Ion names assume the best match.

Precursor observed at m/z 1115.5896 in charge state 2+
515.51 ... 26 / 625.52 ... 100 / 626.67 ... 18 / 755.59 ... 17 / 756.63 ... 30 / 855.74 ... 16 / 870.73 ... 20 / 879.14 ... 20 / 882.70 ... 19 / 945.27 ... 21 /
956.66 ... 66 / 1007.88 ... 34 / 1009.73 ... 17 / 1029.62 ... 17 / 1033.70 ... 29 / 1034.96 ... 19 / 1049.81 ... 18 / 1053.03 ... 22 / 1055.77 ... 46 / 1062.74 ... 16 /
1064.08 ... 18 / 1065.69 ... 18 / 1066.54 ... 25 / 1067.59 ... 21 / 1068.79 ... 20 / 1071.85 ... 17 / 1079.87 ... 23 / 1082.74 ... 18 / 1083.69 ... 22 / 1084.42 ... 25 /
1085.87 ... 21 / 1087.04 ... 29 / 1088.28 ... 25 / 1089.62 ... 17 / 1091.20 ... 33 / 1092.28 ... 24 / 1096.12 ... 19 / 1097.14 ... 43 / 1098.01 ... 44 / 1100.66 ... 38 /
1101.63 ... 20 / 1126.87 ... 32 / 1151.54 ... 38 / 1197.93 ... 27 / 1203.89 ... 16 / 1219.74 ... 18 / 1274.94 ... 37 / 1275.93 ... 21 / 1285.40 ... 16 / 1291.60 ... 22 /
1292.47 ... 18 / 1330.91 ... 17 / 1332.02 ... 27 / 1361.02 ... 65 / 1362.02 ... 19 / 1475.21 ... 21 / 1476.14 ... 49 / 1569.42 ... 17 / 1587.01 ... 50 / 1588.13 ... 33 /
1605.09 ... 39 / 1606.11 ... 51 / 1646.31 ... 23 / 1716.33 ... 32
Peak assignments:
515.51 y5
756.63 y7
855.74 y8
956.66 y9
1055.77 y10
1126.87 y11
1197.93 y12
1361.02 y13
1476.14 y14
945.27 y18^2+
1009.73 y19^2+
755.59 b7
870.73 b8
1033.70 b9
1274.94 b12
625.52 b6-NH3
626.67 b6-NH3 iso1
1275.93 b12 iso1
1362.02 y13 iso1
First choice: LVEKDGIDYAAVTVQLPGGER (confidence 0.99)
Modified residues: none
Formula: C98H160N26O33
Calculated monoisotopic mass: 2229.1641 Da
Error: +0.2 ppm
Cleavages seen: 11 of 20
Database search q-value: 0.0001
Precursor neutral mass: 2229.165 Da
Residues whose order the peaks leave open: L1-V2, K4-I7, Q15-L16, P17-R21

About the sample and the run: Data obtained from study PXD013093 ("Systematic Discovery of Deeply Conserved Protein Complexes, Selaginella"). This sample is of Selaginella moellendorffii origin. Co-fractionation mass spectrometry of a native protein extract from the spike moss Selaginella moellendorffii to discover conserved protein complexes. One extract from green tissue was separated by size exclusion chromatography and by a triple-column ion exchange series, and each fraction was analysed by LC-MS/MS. The protein sample was treated with trypsin for digestion. Measured on Orbitrap Fusion Lumos. Expect fragment mass errors of up to 0.5 m/z.